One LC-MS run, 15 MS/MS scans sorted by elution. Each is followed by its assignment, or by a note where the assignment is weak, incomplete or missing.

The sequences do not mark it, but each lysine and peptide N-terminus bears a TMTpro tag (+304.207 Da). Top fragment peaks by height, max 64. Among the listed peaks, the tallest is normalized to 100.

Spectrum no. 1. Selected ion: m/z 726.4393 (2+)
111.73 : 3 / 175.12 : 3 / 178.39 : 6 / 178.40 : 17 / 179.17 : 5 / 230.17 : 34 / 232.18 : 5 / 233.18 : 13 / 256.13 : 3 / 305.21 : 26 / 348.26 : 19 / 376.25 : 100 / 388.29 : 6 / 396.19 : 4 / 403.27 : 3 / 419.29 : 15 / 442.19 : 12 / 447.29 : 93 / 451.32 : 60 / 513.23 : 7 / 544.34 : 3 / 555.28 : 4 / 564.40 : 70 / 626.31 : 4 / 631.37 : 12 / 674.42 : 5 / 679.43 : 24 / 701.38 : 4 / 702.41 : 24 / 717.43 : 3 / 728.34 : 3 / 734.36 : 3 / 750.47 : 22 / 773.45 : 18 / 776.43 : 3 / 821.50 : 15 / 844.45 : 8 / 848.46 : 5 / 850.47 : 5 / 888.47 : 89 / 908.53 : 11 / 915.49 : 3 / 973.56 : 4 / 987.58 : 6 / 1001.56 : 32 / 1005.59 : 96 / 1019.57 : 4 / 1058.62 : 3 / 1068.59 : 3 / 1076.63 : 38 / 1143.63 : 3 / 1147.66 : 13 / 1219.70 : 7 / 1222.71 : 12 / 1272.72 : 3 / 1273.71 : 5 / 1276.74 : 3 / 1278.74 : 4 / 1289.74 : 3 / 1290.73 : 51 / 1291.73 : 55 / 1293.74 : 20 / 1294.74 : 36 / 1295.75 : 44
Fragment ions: 451.32: y1 +K | 564.40: y2 +I | 679.43: y3 +D | 750.47: y4 +A | 821.50: y5 +A | 908.53: y6 +S | 1005.59: y7 +P | 1076.63: y8 +A | 376.25: b1 +A | 447.29: b2 +A | 544.34: b3 +P | 631.37: b4 +S | 702.41: b5 +A | 773.45: b6 +A | 888.47: b7 +D | 1001.56: b8 +I | 987.58: y7-H2O | 1058.62: y8-H2O | 348.26: a1 | 419.29: a2 | 674.42: a5 | 973.56: a8 | 717.43: p-H2O++ | 256.13: int(APS) | 442.19: int(PSAAD) | 555.28: int(PSAADI) | 305.21: cleaved tag
Best hit: AAPSAADIK, confident, 99%

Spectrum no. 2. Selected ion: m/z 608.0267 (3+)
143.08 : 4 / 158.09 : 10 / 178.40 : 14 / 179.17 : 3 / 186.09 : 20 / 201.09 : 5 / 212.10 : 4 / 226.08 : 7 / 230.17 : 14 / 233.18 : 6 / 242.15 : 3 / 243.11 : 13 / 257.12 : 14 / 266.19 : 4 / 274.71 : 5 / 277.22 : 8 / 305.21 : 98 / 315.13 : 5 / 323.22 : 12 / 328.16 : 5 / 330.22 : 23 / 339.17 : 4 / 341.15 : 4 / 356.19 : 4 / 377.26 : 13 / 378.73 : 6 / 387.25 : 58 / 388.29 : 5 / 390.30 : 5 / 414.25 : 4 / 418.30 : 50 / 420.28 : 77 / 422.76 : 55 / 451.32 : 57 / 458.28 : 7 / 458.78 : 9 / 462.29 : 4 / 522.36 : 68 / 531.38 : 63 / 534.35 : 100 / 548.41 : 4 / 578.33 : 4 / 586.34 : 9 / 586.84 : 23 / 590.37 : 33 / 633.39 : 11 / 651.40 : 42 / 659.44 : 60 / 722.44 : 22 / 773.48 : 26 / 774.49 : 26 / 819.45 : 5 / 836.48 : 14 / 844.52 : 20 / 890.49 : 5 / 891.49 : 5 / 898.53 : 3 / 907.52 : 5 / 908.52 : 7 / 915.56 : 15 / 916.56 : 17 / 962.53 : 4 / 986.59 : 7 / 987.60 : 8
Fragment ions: 451.32: y1 +K | 522.36: y2 +A | 651.40: y3 +E | 722.44: y4 +A | 836.48: y5 +N | 907.52: y6 +A | 418.30: b1 +L | 531.38: b2 +L | 659.44: b3 +Q | 773.48: b4 +N | 844.52: b5 +A | 915.56: b6 +A | 986.59: b7 +A | 633.39: y3-H2O | 819.45: y5-NH3 | 890.49: y6-NH3 | 898.53: b6-NH3 | 390.30: a1 | 257.12: int(NAA) | 315.13: int(NAE) | 328.16: int(NAAA) | 356.19: int(LQN) | 305.21: cleaved tag | 774.49: b4 13C | 891.49: y6-NH3 13C | 916.56: b6 13C | 987.60: b7 13C
Best hit: LLQNAAANAEAK, confident, 99%

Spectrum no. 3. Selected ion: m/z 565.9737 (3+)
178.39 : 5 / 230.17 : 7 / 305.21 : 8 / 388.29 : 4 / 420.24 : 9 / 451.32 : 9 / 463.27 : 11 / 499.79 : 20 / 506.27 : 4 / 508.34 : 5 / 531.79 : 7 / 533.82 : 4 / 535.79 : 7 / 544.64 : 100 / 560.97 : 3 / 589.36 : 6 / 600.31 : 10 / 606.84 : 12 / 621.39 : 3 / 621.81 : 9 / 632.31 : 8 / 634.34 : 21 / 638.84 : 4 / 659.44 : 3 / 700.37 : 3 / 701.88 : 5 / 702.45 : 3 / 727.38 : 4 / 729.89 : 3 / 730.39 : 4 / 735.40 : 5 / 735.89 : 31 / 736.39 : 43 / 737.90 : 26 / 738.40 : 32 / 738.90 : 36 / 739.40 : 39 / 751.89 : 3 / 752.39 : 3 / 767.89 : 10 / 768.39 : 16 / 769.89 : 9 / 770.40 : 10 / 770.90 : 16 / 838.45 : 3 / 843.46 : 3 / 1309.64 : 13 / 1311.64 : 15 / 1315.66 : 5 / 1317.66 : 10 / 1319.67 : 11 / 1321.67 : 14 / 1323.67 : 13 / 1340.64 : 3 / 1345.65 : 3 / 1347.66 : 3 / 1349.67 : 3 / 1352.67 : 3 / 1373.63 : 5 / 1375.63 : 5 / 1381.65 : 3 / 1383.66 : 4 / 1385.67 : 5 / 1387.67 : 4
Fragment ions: no assignments
Best hit: no confident match

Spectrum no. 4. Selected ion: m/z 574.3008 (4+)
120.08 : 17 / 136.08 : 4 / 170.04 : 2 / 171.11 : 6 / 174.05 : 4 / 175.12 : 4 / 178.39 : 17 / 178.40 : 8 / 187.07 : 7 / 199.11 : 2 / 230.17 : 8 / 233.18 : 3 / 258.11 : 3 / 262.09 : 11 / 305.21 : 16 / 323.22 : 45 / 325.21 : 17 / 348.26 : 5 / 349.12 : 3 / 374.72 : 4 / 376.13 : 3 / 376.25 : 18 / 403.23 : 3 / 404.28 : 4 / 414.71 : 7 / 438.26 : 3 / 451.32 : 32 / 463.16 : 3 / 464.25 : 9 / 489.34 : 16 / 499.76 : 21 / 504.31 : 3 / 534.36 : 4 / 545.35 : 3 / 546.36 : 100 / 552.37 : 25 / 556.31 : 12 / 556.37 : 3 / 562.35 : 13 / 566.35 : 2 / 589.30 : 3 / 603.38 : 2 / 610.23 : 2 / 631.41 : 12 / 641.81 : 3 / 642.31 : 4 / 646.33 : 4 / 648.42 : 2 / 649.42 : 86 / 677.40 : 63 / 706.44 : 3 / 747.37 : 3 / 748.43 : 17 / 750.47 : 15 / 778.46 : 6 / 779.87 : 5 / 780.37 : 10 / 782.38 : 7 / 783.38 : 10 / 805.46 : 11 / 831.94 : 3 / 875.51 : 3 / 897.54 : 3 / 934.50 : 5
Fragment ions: 451.32: y1 +K | 552.37: y2 +T | 649.42: y3 +P | 325.21: y3++ | 750.47: y4 +T | 897.54: y5 +F | 376.25: b1 +A | 489.34: b2 +L | 546.36: b3 +G | 677.40: b4 +M | 748.43: b5 +A | 805.46: b6 +G | 934.50: b7 +E | 534.36: y2-H2O | 631.41: y3-H2O | 348.26: a1 | 171.11: int(LG) | 187.07: int(GE) | 199.11: int(TP) | 258.11: int(AGE) | 262.09: int(NM(ox)) | 349.12: int(SNM(ox)) | 376.13: int(NM(ox)N) | 463.16: int(SNM(ox)N) | 120.08: imm. F | 305.21: cleaved tag
Best hit: ALGMAGESNM(ox)NFTPTK isolated at M+1, confident, 99%

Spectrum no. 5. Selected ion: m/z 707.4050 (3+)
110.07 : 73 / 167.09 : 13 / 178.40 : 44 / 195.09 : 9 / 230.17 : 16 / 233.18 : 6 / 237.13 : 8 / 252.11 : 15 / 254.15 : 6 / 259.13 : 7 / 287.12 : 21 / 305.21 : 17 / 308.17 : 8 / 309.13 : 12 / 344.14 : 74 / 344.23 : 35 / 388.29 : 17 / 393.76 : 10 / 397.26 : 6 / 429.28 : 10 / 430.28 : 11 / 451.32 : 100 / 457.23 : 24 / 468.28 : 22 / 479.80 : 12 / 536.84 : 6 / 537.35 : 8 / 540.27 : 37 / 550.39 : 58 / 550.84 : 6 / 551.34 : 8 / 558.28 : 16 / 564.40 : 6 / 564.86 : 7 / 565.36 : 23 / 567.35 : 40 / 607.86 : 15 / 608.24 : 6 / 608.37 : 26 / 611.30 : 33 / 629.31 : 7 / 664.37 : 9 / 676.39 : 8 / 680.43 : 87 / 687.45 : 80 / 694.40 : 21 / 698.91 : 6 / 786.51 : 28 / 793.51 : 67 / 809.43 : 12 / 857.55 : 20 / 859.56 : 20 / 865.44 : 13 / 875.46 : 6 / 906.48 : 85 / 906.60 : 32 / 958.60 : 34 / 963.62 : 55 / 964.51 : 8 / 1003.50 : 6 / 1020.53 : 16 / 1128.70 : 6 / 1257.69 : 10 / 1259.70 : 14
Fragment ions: 451.32: y1 +K | 565.36: y2 +N | 694.40: y3 +E | 809.43: y4 +D | 906.48: y5 +P | 1020.53: y6 +N | 468.28: b1 +Y | 567.35: b2 +V | 680.43: b3 +I | 793.51: b4 +I | 906.60: b5 +I | 963.62: b6 +G | 550.84: b7++ +H | 607.86: b8++ +N | 676.39: y3-H2O | 1003.50: y6-NH3 | 167.09: int(GH-CO) | 195.09: int(GH) | 252.11: int(HN) | 308.17: int(IGH) | 309.13: int(GHN) | 110.07: imm. H | 305.21: cleaved tag | 551.34: b7++ 13C
Best hit: YVIIIGHNPDENK, confident, 99%

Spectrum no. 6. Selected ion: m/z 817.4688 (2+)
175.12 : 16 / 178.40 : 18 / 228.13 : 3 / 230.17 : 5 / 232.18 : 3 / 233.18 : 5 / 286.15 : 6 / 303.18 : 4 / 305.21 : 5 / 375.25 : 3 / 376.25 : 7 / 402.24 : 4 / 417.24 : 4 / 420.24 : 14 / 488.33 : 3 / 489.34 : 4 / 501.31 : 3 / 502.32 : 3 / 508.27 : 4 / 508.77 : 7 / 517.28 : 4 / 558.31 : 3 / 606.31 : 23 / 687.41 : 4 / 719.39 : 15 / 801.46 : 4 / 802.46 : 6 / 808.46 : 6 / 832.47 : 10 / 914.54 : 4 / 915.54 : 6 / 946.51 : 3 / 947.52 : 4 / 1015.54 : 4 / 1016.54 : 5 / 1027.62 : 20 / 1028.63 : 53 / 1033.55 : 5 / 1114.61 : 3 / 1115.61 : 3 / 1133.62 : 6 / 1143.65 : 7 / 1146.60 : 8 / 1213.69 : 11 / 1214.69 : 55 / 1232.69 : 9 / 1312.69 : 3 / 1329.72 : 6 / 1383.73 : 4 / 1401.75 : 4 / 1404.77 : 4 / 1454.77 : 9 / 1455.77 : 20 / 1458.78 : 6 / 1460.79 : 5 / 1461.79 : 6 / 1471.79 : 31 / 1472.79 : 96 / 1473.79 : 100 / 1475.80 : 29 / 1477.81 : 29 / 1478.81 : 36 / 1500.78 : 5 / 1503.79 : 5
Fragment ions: 175.12: y1 +R | 303.18: y2 +Q | 402.24: y3 +V | 501.31: y4 +V | 687.41: y6 +SV | 801.46: y7 +N | 914.54: y8 +L | 1027.62: y9 +L | 1213.69: y11 +AD | 420.24: b1 +D | 606.31: b3 +AD | 719.39: b4 +L | 832.47: b5 +L | 946.51: b6 +N | 1033.55: b7 +S | 286.15: y2-NH3 | 1015.54: b7-H2O | 1114.61: b8-H2O | 808.46: p-NH3++ | 305.21: cleaved tag | 502.32: y4 13C | 802.46: y7 13C | 915.54: y8 13C | 947.52: b6 13C | 1016.54: b7-H2O 13C | 1028.63: y9 13C | 1115.61: b8-H2O 13C | 1214.69: y11 13C
Best hit: DADLLNSVVVQR isolated at M+1, confident, 99%

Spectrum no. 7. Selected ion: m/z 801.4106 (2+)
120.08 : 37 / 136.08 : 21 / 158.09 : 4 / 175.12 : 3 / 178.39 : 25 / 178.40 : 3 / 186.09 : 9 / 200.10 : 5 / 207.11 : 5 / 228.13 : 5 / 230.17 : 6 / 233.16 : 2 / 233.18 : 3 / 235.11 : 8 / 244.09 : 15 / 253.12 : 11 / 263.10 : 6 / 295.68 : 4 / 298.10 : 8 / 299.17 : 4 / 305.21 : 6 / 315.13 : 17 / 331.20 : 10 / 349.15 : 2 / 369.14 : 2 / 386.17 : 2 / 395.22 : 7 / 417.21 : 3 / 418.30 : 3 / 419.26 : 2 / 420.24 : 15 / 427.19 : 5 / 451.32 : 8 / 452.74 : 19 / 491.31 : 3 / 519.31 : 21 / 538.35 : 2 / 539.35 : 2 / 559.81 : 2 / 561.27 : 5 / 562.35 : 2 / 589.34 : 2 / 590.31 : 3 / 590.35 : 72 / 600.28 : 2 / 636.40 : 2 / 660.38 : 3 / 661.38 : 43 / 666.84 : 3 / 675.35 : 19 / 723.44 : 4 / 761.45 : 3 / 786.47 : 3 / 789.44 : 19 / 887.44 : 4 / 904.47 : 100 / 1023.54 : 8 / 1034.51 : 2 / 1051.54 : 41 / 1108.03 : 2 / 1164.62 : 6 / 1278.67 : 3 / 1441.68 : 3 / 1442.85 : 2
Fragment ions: 253.12: y2 +YA | 420.24: b1 +D | 519.31: b2 +V | 590.35: b3 +A | 661.38: b4 +A | 789.44: b5 +Q | 904.47: b6 +D | 1051.54: b7 +F | 1164.62: b8 +I | 1278.67: b9 +N | 235.11: y2-H2O | 887.44: b6-NH3 | 1034.51: b7-NH3 | 491.31: a2 | 562.35: a3 | 761.45: a5 | 1023.54: a7 | 158.09: int(NA-CO) | 186.09: int(NA) | 200.10: int(AQ) | 228.13: int(IN) | 244.09: int(QD) | 263.10: int(DF) | 299.17: int(INA) | 315.13: int(AQD) | 349.15: int(NAY) | 386.17: int(AAQD) | 120.08: imm. F | 136.08: imm. Y | 305.21: cleaved tag
Best hit: DVAAQDFINAYA, confident, 99%

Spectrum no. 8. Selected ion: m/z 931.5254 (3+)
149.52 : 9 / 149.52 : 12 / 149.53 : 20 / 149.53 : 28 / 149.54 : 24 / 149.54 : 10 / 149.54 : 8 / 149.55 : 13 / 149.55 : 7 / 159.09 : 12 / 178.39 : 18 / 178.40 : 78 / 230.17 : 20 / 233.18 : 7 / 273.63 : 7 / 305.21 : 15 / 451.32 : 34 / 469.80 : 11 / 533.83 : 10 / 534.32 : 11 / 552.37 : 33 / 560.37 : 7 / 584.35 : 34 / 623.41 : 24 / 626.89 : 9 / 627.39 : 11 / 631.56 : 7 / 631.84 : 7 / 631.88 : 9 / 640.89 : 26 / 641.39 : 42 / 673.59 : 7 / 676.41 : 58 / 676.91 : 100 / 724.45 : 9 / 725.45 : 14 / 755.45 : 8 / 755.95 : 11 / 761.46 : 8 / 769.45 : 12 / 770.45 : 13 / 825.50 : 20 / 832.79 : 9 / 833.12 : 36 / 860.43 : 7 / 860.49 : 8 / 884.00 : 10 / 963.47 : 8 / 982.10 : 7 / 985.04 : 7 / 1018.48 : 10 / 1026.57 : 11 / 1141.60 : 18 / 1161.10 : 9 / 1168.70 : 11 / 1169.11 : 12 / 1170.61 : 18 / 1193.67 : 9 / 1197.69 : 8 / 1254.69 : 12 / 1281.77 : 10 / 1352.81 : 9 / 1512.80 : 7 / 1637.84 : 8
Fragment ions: 451.32: y1 +K | 552.37: y2 +T | 623.41: y3 +A | 724.45: y4 +T | 825.50: y5 +T | 1026.57: y7 +SN | 1141.60: y8 +D | 1254.69: y9 +L | 533.83: b4++ | 584.35: b5++ +T | 640.89: b6++ +I | 676.41: b7++ +A | 769.45: b8++ +W | 631.88: b6-H2O++ | 159.09: imm. W | 305.21: cleaved tag | 534.32: b4++ 13C | 641.39: b6++ 13C | 676.91: b7++ 13C | 725.45: y4 13C
Best hit: KAEETIAWLDSNTTATK isolated at M+1, confident, 99%

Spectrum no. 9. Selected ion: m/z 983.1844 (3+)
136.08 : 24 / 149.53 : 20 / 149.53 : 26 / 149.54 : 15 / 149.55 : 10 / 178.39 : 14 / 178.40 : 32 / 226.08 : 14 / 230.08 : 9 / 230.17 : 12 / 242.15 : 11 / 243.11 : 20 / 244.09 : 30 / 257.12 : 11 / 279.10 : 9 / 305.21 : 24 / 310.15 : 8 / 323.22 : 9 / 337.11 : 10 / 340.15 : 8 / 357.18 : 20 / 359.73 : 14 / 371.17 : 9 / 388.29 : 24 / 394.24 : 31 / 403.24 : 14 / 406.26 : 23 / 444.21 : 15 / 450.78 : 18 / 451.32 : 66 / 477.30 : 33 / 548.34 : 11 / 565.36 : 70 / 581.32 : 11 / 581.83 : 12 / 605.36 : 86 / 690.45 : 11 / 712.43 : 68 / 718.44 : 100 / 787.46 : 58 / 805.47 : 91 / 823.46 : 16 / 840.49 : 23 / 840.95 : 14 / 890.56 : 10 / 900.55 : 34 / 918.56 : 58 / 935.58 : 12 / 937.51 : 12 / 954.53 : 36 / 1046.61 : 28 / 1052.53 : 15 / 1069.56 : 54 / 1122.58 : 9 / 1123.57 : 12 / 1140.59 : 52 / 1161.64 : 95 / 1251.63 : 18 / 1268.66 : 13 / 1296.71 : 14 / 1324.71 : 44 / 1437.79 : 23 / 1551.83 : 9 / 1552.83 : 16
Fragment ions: 451.32: y1 +K | 565.36: y2 +N | 712.43: y3 +F | 840.49: y4 +Q | 954.53: y5 +N | 1069.56: y6 +N(deam) | 1140.59: y7 +A | 1268.66: y8 +Q | 406.26: b1 +T | 477.30: b2 +A | 605.36: b3 +Q | 718.44: b4 +L | 805.47: b5 +S | 918.56: b6 +L | 1046.61: b7 +Q | 1161.64: b8 +D | 1324.71: b9 +Y | 1437.79: b10 +L | 1551.83: b11 +N | 548.34: y2-NH3 | 823.46: y4-NH3 | 937.51: y5-NH3 | 1052.53: y6-NH3 | 1123.57: y7-NH3 | 1251.63: y8-NH3 | 787.46: b5-H2O | 900.55: b6-H2O | 690.45: a4 | 890.56: a6 | 1296.71: a9 | 230.08: int(N(deam)N) | 242.15: int(QL) | 243.11: int(NQ) | 244.09: int(QD) | 257.12: int(QQ) | 279.10: int(DY) | 357.18: int(LQD) | 371.17: int(NQQ) | 444.21: int(SLQD) | 136.08: imm. Y | 305.21: cleaved tag | 1552.83: b11 13C
Best hit: TAQLSLQDYLNQQAN(deam)NQFNK, confident, 98%

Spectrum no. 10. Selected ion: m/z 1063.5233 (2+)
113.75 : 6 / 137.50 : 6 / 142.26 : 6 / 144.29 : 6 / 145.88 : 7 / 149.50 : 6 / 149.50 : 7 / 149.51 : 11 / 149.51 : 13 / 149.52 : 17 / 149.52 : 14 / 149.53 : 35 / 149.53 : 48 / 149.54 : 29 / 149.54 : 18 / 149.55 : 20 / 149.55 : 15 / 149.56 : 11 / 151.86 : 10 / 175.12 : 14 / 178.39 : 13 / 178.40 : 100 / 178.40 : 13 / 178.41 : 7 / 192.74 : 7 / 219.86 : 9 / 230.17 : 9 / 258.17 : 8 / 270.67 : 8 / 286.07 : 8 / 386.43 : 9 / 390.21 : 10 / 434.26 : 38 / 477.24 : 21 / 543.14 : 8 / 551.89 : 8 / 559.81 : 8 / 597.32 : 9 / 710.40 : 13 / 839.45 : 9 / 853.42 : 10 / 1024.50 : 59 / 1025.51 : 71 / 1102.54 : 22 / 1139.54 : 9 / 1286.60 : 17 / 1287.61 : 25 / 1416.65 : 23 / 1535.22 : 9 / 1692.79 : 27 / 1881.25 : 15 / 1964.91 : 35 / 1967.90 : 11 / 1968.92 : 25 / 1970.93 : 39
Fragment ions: 175.12: y1 +R | 390.21: y3 +NT | 477.24: y4 +S | 1024.50: y9 | 1139.54: y10 +D | 1286.60: y11 +F | 434.26: b1 +E | 597.32: b2 +Y | 710.40: b3 +L | 839.45: b4 +E | 1025.51: y9 13C | 1287.61: y11 13C
Best hit: EYLEFDATFVESNTR isolated at M+1, confident, 99%

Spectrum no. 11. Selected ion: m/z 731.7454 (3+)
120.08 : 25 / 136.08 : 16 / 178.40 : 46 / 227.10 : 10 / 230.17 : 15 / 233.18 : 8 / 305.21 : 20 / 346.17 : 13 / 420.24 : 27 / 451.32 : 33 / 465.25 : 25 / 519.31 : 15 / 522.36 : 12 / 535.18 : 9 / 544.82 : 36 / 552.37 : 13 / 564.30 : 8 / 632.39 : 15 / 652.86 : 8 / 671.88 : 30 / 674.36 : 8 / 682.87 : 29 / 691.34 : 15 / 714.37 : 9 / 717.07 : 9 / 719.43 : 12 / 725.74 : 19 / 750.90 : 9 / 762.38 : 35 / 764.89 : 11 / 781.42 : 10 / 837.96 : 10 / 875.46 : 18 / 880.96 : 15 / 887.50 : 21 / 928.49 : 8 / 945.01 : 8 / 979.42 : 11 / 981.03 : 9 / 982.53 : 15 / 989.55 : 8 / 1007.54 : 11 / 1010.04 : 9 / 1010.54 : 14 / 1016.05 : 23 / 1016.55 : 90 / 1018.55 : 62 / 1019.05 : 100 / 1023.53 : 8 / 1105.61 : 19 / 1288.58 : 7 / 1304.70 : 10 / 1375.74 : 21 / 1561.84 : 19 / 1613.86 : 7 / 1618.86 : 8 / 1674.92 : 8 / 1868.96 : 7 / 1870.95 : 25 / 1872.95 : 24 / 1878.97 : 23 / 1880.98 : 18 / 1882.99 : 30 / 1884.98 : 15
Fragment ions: no assignments
Best hit: unidentified

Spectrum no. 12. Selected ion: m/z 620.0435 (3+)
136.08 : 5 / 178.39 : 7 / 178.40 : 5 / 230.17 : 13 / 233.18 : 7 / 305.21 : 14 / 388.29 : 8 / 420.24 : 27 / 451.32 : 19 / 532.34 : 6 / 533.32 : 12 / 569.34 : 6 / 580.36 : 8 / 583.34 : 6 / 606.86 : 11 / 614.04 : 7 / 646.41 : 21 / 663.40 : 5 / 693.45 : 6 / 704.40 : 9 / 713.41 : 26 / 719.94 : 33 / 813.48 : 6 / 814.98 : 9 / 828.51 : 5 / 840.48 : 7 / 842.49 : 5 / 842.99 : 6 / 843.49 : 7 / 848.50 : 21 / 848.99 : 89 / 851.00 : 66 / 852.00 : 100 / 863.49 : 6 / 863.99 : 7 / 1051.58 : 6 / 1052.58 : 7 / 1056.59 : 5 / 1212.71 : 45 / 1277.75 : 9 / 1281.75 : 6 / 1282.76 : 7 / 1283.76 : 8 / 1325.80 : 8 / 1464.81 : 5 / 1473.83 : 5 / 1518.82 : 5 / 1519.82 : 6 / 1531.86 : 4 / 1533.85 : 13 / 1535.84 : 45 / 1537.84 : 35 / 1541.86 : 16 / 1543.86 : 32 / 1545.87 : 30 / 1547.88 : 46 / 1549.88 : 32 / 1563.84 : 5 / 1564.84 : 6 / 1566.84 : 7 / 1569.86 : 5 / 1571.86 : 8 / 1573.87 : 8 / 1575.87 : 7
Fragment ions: no assignments
Best hit: unknown

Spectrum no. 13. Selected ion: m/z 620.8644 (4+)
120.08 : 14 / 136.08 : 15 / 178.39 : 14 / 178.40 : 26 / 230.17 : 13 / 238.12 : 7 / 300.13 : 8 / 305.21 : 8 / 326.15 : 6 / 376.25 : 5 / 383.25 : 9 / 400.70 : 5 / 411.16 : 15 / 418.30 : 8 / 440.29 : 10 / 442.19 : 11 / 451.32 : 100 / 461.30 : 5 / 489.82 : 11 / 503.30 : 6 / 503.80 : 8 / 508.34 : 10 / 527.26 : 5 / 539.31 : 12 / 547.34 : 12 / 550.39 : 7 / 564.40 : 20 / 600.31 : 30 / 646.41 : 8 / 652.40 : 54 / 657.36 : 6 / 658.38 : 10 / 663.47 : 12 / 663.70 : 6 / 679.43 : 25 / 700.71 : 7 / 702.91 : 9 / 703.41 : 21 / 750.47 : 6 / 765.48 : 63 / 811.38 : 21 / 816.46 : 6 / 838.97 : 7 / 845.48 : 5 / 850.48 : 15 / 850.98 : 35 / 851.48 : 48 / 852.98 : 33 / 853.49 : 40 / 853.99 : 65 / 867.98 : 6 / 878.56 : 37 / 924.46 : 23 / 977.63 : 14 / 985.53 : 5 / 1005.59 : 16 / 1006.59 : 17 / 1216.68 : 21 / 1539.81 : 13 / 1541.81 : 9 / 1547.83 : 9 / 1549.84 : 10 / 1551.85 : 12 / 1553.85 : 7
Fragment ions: 451.32: y1 +K | 564.40: y2 +I | 679.43: y3 +D | 750.47: y4 +A | 1005.59: y7 +PSA | 503.30: y7++ | 376.25: b1 +A | 539.31: b2 +Y | 652.40: b3 +L | 765.48: b4 +L | 878.56: b5 +L | 977.63: b6 +V | 300.13: int(GGNA) | 442.19: int(PSAAD) | 136.08: imm. Y | 305.21: cleaved tag | 1006.59: y7 13C
Best hit: AYLLLVQGGNAAPSAADIK, confident, 99%

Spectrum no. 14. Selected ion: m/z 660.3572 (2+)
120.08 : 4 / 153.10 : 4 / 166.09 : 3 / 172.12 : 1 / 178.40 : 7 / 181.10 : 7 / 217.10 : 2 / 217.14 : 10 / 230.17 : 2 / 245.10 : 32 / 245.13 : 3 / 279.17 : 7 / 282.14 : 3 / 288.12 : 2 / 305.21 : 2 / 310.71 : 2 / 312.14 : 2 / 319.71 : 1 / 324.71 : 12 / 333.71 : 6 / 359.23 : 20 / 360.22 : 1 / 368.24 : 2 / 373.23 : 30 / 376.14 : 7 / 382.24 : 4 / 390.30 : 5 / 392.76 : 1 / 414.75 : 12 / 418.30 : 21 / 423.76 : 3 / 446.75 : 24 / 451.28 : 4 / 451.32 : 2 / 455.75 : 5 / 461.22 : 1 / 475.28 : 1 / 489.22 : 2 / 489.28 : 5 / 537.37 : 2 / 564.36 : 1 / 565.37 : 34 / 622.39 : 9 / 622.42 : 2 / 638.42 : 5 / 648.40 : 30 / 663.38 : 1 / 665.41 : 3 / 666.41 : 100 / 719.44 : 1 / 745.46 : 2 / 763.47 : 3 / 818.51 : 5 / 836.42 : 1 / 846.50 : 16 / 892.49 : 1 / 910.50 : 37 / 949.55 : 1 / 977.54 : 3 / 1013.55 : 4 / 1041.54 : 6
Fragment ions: 166.09: y1 +F | 279.17: y2 +L | 418.30: b1 +L | 565.37: b2 +F | 666.41: b3 +T | 763.47: b4 +P | 910.50: b5 +M(ox) | 1041.54: b6 +M | 648.40: b3-H2O | 745.46: b4-H2O | 846.50: b5-CH4SO | 892.49: b5-H2O | 977.54: b6-CH4SO | 390.30: a1 | 537.37: a2 | 638.42: a3 | 1013.55: a6 | 217.10: int(PM(ox)-CO) | 217.14: int(ML-CO) | 245.10: int(PM(ox)) | 245.13: int(ML) | 376.14: int(PM(ox)M) | 489.22: int(PM(ox)ML) | 120.08: imm. F | 305.21: cleaved tag
Best hit: LFTPM(ox)MLF, confident, 99%

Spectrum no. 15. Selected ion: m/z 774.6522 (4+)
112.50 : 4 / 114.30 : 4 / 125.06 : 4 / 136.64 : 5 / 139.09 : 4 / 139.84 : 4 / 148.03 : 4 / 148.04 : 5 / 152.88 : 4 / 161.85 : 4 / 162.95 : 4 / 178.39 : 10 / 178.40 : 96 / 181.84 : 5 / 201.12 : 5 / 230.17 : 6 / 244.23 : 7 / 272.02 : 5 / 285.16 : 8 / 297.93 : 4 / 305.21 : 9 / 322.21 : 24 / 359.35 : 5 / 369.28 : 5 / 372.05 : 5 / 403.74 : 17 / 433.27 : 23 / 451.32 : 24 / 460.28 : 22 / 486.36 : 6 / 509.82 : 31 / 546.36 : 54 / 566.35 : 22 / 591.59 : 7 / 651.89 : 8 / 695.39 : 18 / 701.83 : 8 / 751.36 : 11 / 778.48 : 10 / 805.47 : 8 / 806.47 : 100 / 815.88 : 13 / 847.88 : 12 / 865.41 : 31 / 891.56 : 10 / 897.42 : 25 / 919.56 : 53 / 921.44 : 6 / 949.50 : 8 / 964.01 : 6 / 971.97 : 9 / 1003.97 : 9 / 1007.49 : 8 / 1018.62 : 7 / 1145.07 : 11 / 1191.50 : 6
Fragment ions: 451.32: y1 +K | 566.35: y2 +D | 695.39: y3 +E | 847.88: y11++ | 897.42: y12++ +V | 1003.97: y14++ +NV | 433.27: b1 +Q | 546.36: b2 +L | 806.47: b4 +PY | 919.56: b5 +L | 1018.62: b6 +V | 815.88: y11-CH4SO++ | 865.41: y12-CH4SO++ | 971.97: y14-CH4SO++ | 778.48: a4 | 891.56: a5 | 285.16: int(VAN) | 305.21: cleaved tag
Best hit: QLPYLVANVVEVMDM(ox)NEIEDK with a sodium ion in place of a proton (+21.982 Da) (unlocalised), likely, 70% / QLPYLVANVVEVM(ox)DMNEIEDK, carrying a sodium ion in place of a proton (+21.982 Da) at an undetermined site, unlikely, 20%

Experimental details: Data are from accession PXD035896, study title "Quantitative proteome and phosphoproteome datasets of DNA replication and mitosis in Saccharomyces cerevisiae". Source organism: Saccharomyces cerevisiae. Cells harvested by centrifugation, rinsed with 20% TCA, digested, TMT-labelled and multiplexed; proteome and phosphopeptide-enriched fractions analysed on Orbitrap Fusion Lumos and Orbitrap Eclipse. Sample details: strain: W303; material: cells; genotype: wild type; medium: YEPD (yeast extract, peptone, glucose); method: TMT isobaric labelling. Digestion protease: trypsin. Method used for fragmentation: HCD.